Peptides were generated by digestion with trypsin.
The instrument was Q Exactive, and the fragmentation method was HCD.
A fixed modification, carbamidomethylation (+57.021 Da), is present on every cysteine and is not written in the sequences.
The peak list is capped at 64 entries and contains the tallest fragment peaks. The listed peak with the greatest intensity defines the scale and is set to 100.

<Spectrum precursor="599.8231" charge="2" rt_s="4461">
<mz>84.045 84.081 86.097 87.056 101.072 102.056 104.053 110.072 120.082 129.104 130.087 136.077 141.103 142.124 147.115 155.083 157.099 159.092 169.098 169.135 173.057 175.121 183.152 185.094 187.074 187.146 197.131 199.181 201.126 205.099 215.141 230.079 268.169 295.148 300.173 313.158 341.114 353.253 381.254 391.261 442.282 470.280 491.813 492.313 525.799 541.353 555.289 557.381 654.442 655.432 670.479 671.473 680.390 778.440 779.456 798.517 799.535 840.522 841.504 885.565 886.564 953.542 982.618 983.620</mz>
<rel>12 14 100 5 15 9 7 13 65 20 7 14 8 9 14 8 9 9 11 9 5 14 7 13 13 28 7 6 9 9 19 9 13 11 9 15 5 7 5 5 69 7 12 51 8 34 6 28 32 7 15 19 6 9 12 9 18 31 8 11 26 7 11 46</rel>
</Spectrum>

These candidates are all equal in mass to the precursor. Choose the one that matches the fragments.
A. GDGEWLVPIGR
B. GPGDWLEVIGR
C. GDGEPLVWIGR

Best fit: A

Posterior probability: 0.99
Assigned peaks: 84.045 is imm E-H2O, 86.097 is imm L/I, 102.056 is imm E, 159.092 is imm W, 173.057 is b2, 175.121 is y1, 230.079 is b3, 268.169 is int. PIG, 341.114 is b4-H2O, 442.282 is y4, 541.353 is y5, 654.442 is y6, 840.522 is y7